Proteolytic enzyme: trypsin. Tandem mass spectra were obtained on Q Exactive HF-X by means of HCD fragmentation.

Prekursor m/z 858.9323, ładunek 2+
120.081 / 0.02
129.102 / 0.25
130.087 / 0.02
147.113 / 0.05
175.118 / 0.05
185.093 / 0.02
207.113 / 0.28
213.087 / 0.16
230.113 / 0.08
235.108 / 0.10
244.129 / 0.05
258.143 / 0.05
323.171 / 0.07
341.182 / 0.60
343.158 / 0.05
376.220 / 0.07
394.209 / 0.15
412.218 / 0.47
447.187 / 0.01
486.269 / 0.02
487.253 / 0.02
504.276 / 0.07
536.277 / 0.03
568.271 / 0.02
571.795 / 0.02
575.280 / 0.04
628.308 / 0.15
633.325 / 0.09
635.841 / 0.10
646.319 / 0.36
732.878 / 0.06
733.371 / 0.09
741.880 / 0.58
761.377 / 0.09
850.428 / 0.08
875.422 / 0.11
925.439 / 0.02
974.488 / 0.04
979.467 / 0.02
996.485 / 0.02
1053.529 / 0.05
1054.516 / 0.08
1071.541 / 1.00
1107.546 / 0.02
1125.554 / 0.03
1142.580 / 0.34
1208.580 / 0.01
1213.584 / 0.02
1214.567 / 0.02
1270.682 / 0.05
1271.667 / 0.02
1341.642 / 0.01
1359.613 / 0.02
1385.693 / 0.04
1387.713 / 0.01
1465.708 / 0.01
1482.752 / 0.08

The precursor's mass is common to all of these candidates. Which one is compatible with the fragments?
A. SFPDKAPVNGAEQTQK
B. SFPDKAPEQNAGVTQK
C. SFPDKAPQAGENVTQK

(A)

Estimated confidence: 99%
Identified fragments:
mz,ion
1071.541,y10
341.182,internal PDK
741.880,y14²⁺
412.218,internal PDKA
646.319,b6
1142.580,y11
207.113,a2
129.102,y1-H2O
213.087,internal PD
628.308,b6-H2O
875.422,y8
635.841,y12²⁺
235.108,b2
761.377,y7
733.371,y14-NH3²⁺
633.325,y5
1482.752,y14
1054.516,y10-NH3
230.113,internal QT
376.220,y3
504.276,y4
732.878,y14-H2O²⁺
244.129,internal DK
147.113,y1
258.143,y2-NH3
1270.682,y12
1053.529,y10-H2O
974.488,y9
575.280,b5
1385.693,y13
536.277,y10²⁺
1125.554,y11-NH3
185.093,internal PD-CO
120.081,imm(F)
486.269,y4-H2O
487.253,y4-NH3
1213.584,b12
130.087,y1-NH3
996.485,b10-NH3
568.271,internal PVNGAE
571.795,y11²⁺
447.187,b4
1341.642,b13